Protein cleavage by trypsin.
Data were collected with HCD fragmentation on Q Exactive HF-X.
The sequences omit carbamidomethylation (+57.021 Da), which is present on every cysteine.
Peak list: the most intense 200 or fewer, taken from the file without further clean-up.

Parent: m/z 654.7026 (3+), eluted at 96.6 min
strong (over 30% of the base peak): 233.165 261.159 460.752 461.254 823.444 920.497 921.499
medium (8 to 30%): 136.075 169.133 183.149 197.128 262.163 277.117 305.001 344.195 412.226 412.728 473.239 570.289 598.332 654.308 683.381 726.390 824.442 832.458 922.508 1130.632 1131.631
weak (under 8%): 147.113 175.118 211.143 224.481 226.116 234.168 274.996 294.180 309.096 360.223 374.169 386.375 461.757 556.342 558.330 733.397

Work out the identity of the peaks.
y1 +R 175.118
y4 +YFI 598.332
y5 +Q 726.390
y6 +P 823.444
y6^2 412.226
y7 +P 920.497
y7^2 460.752
y9 +PL 1130.632
b2 +LF 261.159
b3 +V 360.223
b5 +PV 556.342
b7 +FE 832.458
a2 233.165
internal VP-CO 169.133
internal PL-CO 183.149
internal VP 197.128
internal PL 211.143
internal PQ 226.116
internal FE 277.117
internal FVP 344.195
internal FEP 374.169
internal PVFE 473.239
internal PVFEP 570.289
imm(Y) 136.075
a2 isotope 234.168
b2 isotope 262.163
y6^2 isotope 412.728
y7^2 isotope 461.254
y7^2 2nd isotope 461.757
y6 isotope 824.442
y7 isotope 921.499
y7 2nd isotope 922.508
y9 isotope 1131.631

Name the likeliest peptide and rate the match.
LFVPVFEPLPPQYFIR (99%)

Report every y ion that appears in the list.
y1, y4, y5, y6, y7 and y9.

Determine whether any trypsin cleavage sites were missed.
The peptide contains none.

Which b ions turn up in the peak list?
b2, b3, b5 and b7.